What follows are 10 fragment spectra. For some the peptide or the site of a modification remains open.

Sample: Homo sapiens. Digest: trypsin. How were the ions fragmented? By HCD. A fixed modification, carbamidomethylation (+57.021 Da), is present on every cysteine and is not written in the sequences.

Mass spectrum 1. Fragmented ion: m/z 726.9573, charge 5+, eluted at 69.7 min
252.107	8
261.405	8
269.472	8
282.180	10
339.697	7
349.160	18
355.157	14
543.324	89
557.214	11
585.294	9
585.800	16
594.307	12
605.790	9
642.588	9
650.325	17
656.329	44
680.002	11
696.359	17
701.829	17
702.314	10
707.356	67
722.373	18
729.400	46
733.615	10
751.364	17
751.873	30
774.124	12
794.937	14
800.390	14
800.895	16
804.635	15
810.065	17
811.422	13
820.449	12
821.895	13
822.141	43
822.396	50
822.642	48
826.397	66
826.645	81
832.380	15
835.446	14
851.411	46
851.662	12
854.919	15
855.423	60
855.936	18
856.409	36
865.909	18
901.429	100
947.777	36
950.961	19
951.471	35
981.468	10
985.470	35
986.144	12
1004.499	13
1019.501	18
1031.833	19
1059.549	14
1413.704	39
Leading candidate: DLVPNHLSYYLYNHVAMWPEQSDKWPTAVR isolated at M+1 (prob. 55%); alternatively DLVPNHLSYYLYN(deam)HVAMWPEQSDKWPTAVR (prob. 20%); alternatively DLVPN(deam)HLSYYLYNHVAMWPEQSDKWPTAVR (prob. 15%)
Fragment annotation (first sequence):
int(PNH)	349.160
int(PEQ)	355.157
y5	543.324
int(PEQSD)	557.214
y10-H2O²⁺	585.294
y10-NH3²⁺	585.800
y10²⁺	594.307
y11-NH3²⁺	650.325
y17³⁺	680.002
y12²⁺	707.356
y6	729.400
y13²⁺	800.390
y13²⁺ M+1	800.895
y20³⁺	810.065
b14-H2O²⁺	856.409
y14²⁺	865.909
y15²⁺	901.429
y23³⁺	947.777
y16²⁺	950.961
y24³⁺	985.470
y17²⁺	1019.501
y9	1059.549
y12	1413.704

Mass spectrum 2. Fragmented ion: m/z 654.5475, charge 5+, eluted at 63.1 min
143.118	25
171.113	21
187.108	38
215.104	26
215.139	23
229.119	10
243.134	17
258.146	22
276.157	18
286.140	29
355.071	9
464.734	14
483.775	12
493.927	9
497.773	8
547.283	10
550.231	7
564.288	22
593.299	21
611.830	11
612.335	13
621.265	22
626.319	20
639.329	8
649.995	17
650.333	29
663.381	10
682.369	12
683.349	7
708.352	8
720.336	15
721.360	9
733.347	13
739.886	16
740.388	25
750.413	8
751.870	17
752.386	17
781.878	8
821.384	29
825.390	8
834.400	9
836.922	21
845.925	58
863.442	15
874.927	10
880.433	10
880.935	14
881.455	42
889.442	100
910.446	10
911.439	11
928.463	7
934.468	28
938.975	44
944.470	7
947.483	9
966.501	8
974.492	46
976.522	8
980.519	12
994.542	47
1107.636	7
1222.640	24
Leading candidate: LELGHLSMLLDVAVSPDDRFILTADRDEK (prob. 99%)
Fragment annotation:
int(LG-CO)	143.118
int(LG)	171.113
int(VS)	187.108
int(DV)	215.104
a2	215.139
int(LD)	229.119
b2	243.134
y2-H2O	258.146
y2	276.157
int(DVA)	286.140
b9²⁺	497.773
y4	547.283
y14³⁺	564.288
y15³⁺	593.299
b11²⁺	611.830
b11²⁺ M+1	612.335
y16³⁺	626.319
y17³⁺	649.995
y17³⁺ M+1	650.333
b6	663.381
y11²⁺	682.369
y19³⁺	721.360
y6	733.347
y12²⁺	739.886
y12²⁺ M+1	740.388
b7	750.413
y7	834.400
y14-H2O²⁺	836.922
y14²⁺	845.925
b8-H2O	863.442
y15-H2O²⁺	880.433
y15-NH3²⁺	880.935
b8	881.455
y15²⁺	889.442
y16²⁺	938.975
b18-H2O²⁺	944.470
y8	947.483
y17²⁺	974.492
b9-H2O	976.522
b9	994.542
b10	1107.636
b11	1222.640

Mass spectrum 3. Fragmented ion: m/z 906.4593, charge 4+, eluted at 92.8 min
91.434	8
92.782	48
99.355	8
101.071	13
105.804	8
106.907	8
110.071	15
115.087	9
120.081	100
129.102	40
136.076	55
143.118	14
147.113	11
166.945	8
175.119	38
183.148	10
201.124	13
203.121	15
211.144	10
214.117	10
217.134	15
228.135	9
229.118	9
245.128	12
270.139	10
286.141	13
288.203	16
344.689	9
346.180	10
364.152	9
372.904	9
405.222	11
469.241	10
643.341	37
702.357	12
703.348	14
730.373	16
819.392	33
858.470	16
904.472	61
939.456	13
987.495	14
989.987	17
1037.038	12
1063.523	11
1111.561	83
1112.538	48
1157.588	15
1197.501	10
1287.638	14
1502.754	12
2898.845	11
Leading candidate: DGIEPGHIPGTVNIPFTDFLSQ(deam)EGLEKSPEEIR (prob. 55%); alternatively DGIEPGHIPGTVNIPFTDFLSQEGLEKSPEEIR isolated at M+1 (prob. 30%)
Fragment annotation (first sequence):
imm(H)	110.071
imm(F)	120.081
y1	175.119
b3	286.141
y2	288.203
int(FTD)	364.152
int(PGTVN)	469.241
y5	643.341
y6	730.373
b8	819.392
y7	858.470
y16²⁺	939.456
y17²⁺	989.987
y18²⁺	1063.523
b31³⁺	1112.538
b13	1287.638
y13	1502.754

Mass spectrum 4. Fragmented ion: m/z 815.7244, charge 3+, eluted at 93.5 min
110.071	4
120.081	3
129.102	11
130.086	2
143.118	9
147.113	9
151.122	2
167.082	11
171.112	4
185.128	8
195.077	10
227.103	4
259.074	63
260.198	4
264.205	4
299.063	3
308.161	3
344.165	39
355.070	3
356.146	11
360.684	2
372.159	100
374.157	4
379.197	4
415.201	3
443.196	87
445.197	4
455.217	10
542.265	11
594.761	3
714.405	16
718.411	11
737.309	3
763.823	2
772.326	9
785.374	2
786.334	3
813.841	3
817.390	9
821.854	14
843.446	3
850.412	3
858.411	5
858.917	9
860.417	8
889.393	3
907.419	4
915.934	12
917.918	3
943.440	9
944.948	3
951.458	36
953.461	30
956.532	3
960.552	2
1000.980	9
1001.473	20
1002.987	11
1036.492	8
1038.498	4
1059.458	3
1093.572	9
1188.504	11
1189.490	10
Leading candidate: Q(deam)MIAVADENQNHHLEPEEVLK (prob. 60%); alternatively QMIAVADENQNHHLEPEEVLK isolated at M+1 (prob. 30%)
Fragment annotation (first sequence):
imm(H)	110.071
y1-H2O	129.102
y1-NH3	130.086
y1	147.113
y2	260.198
y6	714.405
y13-NH3²⁺	785.374
y7	843.446
y14²⁺	858.411
y14²⁺ M+1	858.917
y15-NH3²⁺	907.419
y15²⁺	915.934
y16²⁺	951.458
y8	956.532
y17²⁺	1000.980
y18²⁺	1036.492
y9	1093.572

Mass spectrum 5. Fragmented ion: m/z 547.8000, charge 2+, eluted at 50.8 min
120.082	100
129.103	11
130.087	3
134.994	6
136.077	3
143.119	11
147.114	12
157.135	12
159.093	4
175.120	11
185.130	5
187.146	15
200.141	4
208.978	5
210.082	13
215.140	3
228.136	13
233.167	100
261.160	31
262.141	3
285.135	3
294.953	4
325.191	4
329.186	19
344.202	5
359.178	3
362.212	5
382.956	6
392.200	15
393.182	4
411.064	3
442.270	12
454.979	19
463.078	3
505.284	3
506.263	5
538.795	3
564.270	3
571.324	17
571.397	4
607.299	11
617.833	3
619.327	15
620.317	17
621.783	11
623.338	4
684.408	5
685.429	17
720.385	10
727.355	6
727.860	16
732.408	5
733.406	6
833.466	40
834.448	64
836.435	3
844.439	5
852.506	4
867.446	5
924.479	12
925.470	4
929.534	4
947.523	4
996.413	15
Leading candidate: FLTINIMN(deam)K (prob. 85%); alternatively something unlisted (prob. 15%)
Fragment annotation:
imm(F)	120.082
y1-H2O	129.103
y1-NH3	130.087
y1	147.114
int(LT-CO)	187.146
int(IN-CO)	200.141
int(LT)	215.140
int(IN)	228.136
a2	233.167
b2	261.160
y2	262.141
int(TIN)	329.186
b3-H2O	344.202
int(NIM)	359.178
b3	362.212
y3	393.182
int(LTIN)	442.270
y4	506.263
precursor-H2O²⁺	538.795
b5-H2O	571.324
y5	620.317
b6-H2O	684.408
y6	733.406
b7	833.466
y7	834.448
y8-H2O	929.534
y8	947.523

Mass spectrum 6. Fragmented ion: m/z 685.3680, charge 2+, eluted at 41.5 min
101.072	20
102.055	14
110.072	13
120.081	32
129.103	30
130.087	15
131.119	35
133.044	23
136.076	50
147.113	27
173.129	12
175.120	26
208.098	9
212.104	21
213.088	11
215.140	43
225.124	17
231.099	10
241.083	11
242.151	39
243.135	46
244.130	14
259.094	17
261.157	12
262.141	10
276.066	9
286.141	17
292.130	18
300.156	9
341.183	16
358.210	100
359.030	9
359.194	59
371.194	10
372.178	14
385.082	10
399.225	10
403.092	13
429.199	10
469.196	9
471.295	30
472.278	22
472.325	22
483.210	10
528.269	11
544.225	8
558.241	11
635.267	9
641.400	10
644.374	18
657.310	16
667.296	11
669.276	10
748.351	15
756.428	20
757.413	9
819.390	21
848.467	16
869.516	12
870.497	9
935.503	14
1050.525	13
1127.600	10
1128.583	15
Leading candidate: LQ(deam)EEIDAVLPNK (prob. 95%)
Fragment annotation:
imm(E)	102.055
y1-H2O	129.103
y1-NH3	130.087
y1	147.113
a2	215.140
b2-H2O	225.124
b2	243.135
y2-NH3	244.130
y2	261.157
int(DAV)	286.141
int(IDA)	300.156
y3-NH3	341.183
y3	358.210
b3	372.178
int(IDAV)	399.225
int(EIDA)	429.199
y4	471.295
b4-H2O	483.210
y6	641.400
y7	756.428
y8	869.516
y10	1127.600

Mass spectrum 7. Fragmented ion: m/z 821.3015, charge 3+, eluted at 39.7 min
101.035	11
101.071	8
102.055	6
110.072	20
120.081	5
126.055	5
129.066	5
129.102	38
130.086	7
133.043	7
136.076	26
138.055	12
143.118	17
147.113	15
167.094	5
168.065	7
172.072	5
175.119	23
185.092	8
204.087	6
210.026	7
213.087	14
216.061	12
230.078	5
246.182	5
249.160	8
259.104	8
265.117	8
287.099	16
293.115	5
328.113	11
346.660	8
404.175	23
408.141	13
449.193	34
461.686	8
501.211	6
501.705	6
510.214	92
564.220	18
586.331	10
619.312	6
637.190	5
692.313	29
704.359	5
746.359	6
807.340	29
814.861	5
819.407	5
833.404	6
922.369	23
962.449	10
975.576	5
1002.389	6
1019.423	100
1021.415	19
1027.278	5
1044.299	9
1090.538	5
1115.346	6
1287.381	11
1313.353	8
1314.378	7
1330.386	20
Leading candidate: (carb)-GDACDHDDDNDGIPDDKDNCR (prob. 99%)
Fragment annotation:
b1	101.035
imm(H)	110.072
imm(C(cam))	133.043
y1	175.119
int(PD-CO)	185.092
int(PD)	213.087
b2	216.061
int(DN)	230.078
a3	259.104
b3	287.099
int(PDD)	328.113
y5²⁺	346.660
y6²⁺	404.175
y3	449.193
y7²⁺	461.686
y8-H2O²⁺	501.211
y8-NH3²⁺	501.705
y8²⁺	510.214
y4	564.220
b11²⁺	637.190
y5	692.313
y6	807.340
y7	922.369
y8-NH3	1002.389
y8	1019.423
b9	1044.299
b12-NH3	1313.353
b12	1330.386

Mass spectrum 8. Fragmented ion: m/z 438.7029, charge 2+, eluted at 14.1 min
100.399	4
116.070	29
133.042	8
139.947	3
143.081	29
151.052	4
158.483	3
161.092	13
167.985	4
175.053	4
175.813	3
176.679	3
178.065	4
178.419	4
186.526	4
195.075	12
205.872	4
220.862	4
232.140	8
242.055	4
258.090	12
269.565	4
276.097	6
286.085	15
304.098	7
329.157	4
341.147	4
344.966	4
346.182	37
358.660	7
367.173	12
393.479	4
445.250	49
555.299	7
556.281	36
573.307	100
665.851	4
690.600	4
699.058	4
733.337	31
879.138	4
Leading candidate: (ac)-TCQVNGR (prob. 99%)
Fragment annotation:
a1	116.070
imm(C(cam))	133.042
y2	232.140
a2	276.097
b2-H2O	286.085
b2	304.098
y3-NH3	329.157
y3	346.182
y6-NH3²⁺	358.660
y6²⁺	367.173
y4	445.250
y5-NH3	556.281
y5	573.307
y6	733.337

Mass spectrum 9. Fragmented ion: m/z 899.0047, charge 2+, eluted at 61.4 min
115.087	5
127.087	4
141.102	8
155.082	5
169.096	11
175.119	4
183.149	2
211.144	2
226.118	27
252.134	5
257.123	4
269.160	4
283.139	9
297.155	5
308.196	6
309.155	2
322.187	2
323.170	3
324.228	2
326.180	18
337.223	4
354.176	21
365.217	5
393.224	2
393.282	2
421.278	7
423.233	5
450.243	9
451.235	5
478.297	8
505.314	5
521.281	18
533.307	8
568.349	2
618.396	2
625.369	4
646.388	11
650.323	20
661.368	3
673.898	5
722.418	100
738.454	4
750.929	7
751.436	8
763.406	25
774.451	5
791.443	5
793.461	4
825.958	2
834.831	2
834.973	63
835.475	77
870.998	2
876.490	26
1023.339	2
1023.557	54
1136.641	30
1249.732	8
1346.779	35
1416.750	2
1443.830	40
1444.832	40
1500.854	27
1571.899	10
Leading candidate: GAPAGPPLLFLLEAGAFR (prob. 99%)
Fragment annotation:
int(GP-CO)	127.087
int(AP-CO)	141.102
int(GP)	155.082
int(AP)	169.096
y1	175.119
int(PL-CO)	183.149
int(PL)	211.144
b3	226.118
int(GPP)	252.134
a4	269.160
b4	297.155
int(PPL)	308.196
y2	322.187
int(PAGP)	323.170
int(PLL)	324.228
a5	326.180
b5	354.176
int(GPPL)	365.217
y3	393.224
int(PPLL)	421.278
a6	423.233
y4	450.243
b6	451.235
y5	521.281
int(PAGPPL)	533.307
int(PPLLF)	568.349
y11²⁺	625.369
y6	650.323
b8	661.368
y12²⁺	673.898
y13²⁺	722.418
y14²⁺	750.929
y14²⁺ M+1	751.436
y7	763.406
b9	774.451
y16²⁺	834.973
y16²⁺ M+1	835.475
y8	876.490
y9	1023.557
y10	1136.641
y11	1249.732
y12	1346.779
y13	1443.830
y13 M+1	1444.832
y14	1500.854
y15	1571.899

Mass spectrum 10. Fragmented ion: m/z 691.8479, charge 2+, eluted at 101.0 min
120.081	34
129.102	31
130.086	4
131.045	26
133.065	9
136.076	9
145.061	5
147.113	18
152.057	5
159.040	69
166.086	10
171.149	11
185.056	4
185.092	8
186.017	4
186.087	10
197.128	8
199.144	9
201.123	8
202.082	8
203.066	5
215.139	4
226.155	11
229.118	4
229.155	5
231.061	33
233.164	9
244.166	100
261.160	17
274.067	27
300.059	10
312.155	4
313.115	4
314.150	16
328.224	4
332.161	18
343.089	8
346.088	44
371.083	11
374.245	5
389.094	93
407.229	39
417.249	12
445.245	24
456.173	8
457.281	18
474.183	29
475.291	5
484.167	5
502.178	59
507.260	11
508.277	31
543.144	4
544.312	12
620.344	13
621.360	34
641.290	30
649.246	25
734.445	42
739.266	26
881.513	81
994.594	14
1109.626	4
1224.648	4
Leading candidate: (carb)-DDDIFIITYPK (prob. 99%)
Fragment annotation:
imm(F)	120.081
y1-H2O	129.102
y1-NH3	130.086
a1	131.045
imm(Y)	136.076
y1	147.113
b1	159.040
int(IT-H2O)	197.128
int(DI-CO)	201.123
int(DD-CO)	203.066
int(IT)	215.139
y2-H2O	226.155
int(DI)	229.118
int(DD)	231.061
int(IF-CO)	233.164
y2	244.166
int(IF)	261.160
b2	274.067
int(IIT)	328.224
b3-H2O	371.083
int(IFI)	374.245
b3	389.094
y3	407.229
a4	474.183
int(FIIT)	475.291
b4-H2O	484.167
b4	502.178
y4	508.277
y5	621.360
b5	649.246
y6	734.445
y7	881.513
y8	994.594
y9	1109.626
y10	1224.648